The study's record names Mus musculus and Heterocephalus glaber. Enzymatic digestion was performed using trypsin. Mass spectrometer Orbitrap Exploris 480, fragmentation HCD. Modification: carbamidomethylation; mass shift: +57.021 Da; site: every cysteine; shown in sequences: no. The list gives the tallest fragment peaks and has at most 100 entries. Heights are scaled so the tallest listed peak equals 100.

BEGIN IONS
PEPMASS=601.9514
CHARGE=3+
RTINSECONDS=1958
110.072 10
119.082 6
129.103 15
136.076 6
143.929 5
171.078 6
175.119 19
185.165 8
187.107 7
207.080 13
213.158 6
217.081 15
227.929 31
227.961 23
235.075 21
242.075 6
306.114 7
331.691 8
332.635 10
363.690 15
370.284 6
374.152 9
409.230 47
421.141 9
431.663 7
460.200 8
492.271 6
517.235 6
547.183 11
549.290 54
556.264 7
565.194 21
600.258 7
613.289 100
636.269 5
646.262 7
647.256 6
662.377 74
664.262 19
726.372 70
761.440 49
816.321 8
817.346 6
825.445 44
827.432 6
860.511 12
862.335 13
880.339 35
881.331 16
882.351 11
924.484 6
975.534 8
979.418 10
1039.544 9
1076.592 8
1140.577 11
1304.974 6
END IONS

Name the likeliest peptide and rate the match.
M[Oxidation]SADSGVTDVVIGM[Oxidation]PHR (0.99)

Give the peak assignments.
y1 at 175.12, y3 at 409.23, y4 at 556.26, y5 at 613.29, y6 at 726.37, y6^2 at 363.69, y7 at 825.45, y9 at 1039.54, y10 at 1140.58, b2 at 235.08, b3 at 306.11, b4 at 421.14, b6 at 565.19, b7 at 664.26, b9 at 880.34, b10 at 979.42, y4-CH4SO at 492.27, y5-CH4SO at 549.29, y6-CH4SO at 662.38, y6-CH4SO^2 at 331.69, y7-CH4SO at 761.44, y8-CH4SO at 860.51, y9-CH4SO at 975.53, y10-CH4SO at 1076.59, b2-CH4SO at 171.08, b6-H2O at 547.18, b7-H2O at 646.26, b9-H2O at 862.34, a2 at 207.08, a7 at 636.27, int. VI-CO at 185.17, int. VI at 213.16, int. TD at 217.08, imm. H at 110.07

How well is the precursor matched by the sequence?
The expected m/z is 601.9503, making the error +1.8 ppm.

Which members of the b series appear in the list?
b2, b3, b4, b6, b7, b9 and b10.

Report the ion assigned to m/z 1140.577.
The m/z 1140.577 peak is y10, meaning the last 10 residues (TDVVIGMPHR), charge 1+.